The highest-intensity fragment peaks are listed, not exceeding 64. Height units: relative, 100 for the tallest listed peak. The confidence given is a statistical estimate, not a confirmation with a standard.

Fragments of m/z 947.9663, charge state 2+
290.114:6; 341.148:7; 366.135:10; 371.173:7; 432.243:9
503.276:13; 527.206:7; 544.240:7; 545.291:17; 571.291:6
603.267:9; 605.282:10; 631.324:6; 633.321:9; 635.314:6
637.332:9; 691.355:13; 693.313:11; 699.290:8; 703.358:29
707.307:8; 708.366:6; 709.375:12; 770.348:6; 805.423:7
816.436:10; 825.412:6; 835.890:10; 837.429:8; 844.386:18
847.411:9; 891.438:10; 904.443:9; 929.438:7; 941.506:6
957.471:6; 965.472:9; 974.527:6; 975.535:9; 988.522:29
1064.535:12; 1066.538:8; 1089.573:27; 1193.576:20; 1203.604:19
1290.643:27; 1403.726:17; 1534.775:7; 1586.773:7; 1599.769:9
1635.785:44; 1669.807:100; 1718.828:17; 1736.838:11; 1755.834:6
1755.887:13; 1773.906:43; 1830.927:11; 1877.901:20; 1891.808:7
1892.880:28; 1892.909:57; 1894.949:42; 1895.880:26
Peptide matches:
1. AVC(+71.04)M(+15.99)LSNTTAIAEAWAR (confidence 0.99)
Modified residues: propionamide on C3 and oxidation on M4
Chemical formula: C80H131N23O26S2
Precursor error: +5.5 ppm
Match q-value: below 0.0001
Order not shown by the fragments: A1-M4, T9-A10, A12-E13, W15-R17
Peaks accounted for: {"432.243": "y3", "503.276": "y4", "545.291": "y10++", "605.282": "b5", "703.358": "y6", "816.436": "y7", "988.522": "y9", "1089.573": "y10", "1203.604": "y11", "1290.643": "y12", "1403.726": "y13"}

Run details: Organism: Homo sapiens. Digestion protease: trypsin. Instrument for these spectra: timsTOF Pro.